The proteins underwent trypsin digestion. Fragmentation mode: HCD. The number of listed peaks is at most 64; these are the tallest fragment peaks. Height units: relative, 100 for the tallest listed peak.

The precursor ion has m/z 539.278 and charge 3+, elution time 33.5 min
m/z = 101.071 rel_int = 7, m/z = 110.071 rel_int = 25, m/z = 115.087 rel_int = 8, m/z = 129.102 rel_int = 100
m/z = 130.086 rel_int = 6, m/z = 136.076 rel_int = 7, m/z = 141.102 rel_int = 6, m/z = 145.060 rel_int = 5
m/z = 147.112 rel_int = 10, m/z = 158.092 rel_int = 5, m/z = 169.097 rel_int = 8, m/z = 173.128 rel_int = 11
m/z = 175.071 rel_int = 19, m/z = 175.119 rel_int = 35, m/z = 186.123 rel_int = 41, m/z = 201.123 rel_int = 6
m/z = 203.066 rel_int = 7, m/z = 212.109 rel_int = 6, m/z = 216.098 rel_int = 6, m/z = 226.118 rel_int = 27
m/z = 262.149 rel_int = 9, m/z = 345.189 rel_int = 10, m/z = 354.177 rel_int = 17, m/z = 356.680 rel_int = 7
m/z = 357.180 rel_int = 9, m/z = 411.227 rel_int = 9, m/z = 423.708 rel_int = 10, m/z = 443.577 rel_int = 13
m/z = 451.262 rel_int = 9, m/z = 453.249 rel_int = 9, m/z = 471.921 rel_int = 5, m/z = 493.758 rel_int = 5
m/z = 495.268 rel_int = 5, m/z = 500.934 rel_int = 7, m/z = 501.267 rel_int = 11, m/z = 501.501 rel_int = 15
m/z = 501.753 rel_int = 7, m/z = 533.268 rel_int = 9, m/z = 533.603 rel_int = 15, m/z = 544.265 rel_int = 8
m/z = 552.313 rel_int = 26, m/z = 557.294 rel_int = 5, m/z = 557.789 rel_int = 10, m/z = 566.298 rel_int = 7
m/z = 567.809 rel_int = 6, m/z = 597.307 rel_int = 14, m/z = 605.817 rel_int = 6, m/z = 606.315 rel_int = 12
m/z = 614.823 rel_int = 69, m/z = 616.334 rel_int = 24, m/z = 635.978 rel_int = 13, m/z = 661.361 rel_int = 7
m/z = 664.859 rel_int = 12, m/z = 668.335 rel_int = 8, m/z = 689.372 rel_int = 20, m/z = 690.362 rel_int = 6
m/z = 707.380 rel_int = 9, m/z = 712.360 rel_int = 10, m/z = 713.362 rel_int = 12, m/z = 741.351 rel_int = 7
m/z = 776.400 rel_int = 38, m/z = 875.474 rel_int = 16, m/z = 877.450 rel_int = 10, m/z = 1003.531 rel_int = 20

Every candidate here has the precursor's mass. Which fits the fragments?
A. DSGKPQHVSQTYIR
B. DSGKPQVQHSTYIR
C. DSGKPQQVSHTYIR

Selected: C, DSGKPQQVSHTYIR. For the b and y ions, the match counts are 8 for A, 11 for B and 13 for C.

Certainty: high
Fragment matches:
ion	m/z
imm. Q	101.071
imm. H	110.071
imm. Y	136.076
SG internal	145.060
y1-17	158.092
a2	175.071
y1	175.119
GK internal	186.123
b2	203.066
PQ internal	226.118
y5^2+	345.189
PQQ internal	354.177
y3	451.262
PQQV internal	453.249
y12^3+	471.921
y8-17^2+	493.758
y13^3+	500.934
y13^3+ iso1	501.267
p-18^3+	533.268
p-17^3+	533.603
y4	552.313
y9-18^2+	557.294
y9-17^2+	557.789
y9^2+	566.298
y10-18^2+	605.817
y10-17^2+	606.315
y10^2+	614.823
y5	689.372
y12^2+	707.380
a7	713.362
b7	741.351
y6	776.400
y7	875.474
y8	1003.531